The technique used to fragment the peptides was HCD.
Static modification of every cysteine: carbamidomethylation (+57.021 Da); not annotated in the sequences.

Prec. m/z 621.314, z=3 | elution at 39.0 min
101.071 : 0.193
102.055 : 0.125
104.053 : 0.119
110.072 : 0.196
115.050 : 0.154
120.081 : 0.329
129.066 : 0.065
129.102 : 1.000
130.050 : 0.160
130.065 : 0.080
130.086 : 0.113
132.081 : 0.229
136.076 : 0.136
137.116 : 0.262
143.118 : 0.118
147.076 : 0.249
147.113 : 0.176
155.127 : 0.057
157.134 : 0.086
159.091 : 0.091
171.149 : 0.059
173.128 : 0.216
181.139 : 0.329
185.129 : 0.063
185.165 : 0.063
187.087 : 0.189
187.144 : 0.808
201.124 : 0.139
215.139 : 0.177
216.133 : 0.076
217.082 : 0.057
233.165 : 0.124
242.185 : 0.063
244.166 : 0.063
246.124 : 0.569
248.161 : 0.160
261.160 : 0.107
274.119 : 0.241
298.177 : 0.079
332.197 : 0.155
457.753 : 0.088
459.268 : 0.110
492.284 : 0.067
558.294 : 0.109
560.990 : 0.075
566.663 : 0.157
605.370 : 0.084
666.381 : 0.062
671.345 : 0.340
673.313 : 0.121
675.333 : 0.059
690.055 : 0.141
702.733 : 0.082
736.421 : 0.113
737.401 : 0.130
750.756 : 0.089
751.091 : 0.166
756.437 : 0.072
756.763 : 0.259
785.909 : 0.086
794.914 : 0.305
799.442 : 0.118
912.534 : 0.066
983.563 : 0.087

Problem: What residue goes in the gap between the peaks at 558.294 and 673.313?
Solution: A residue mass of 115.027, that of aspartate (D), matches the observed gap of 115.019.

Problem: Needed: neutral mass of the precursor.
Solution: That works out to 1860.920 Da: (m/z − 1.00728) × 3.

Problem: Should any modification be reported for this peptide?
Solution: No modification to report.

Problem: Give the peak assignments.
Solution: F immonium at 120.08; y1-H2O at 129.10; y1-NH3 at 130.09; Y immonium at 136.08; y1 at 147.11; W immonium at 159.09; a2 at 246.12; y2 at 248.16; b2 at 274.12; y7 2+ at 457.75; y4 at 558.29; y5 at 673.31; y12 2+ at 737.40; y13-H2O 2+ at 785.91; y13 2+ at 794.91

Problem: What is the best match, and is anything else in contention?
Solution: SWDTSKKDLKDYFTK
P(correct): 99%